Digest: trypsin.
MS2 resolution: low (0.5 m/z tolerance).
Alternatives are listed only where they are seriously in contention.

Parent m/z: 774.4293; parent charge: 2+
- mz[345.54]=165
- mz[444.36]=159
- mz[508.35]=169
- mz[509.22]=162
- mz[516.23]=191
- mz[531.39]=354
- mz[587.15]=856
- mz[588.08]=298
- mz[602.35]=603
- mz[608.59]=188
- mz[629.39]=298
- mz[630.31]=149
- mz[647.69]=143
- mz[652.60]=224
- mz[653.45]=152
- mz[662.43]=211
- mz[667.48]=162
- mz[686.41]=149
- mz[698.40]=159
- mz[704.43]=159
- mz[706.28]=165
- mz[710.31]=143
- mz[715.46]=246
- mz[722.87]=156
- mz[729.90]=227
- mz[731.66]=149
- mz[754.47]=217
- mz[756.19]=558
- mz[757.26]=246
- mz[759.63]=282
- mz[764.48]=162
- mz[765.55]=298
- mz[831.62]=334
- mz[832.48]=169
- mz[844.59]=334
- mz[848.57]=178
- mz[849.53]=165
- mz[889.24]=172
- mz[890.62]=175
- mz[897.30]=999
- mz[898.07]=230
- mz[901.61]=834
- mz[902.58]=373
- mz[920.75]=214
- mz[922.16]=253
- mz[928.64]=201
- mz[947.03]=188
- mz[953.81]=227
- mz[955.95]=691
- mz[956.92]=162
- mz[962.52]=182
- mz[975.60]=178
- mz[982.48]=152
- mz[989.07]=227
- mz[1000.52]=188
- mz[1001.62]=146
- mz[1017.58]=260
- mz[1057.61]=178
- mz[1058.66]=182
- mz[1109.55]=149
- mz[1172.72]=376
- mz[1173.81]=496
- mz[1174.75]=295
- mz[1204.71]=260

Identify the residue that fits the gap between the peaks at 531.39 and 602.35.
Here the gap is 70.96, a match for alanine (A) with its residue mass of 71.04.

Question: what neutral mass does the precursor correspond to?
1546.844 Da, obtained as 2 × (m/z − 1.00728).

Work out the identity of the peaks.
444.36: y4, 531.39: y5 +S, 602.35: y6 +A, 715.46: y7 +I, 844.59: y8 +E, 901.61: y9 +G, 1057.61: y11 +GV, 1204.71: y12 +F, 667.48: y13++ +E, 704.43: b7, 1017.58: b10 +EIA, 629.39: b6-H2O, 686.41: b7-H2O, 1000.52: y10 or b10-NH3, 765.55: p-H2O++, 630.31: b6-H2O isotope, 902.58: y9 isotope

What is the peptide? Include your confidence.
ITEFGVGEIASVIGR
Posterior probability: 0.90

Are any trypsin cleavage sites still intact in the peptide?
No site was missed.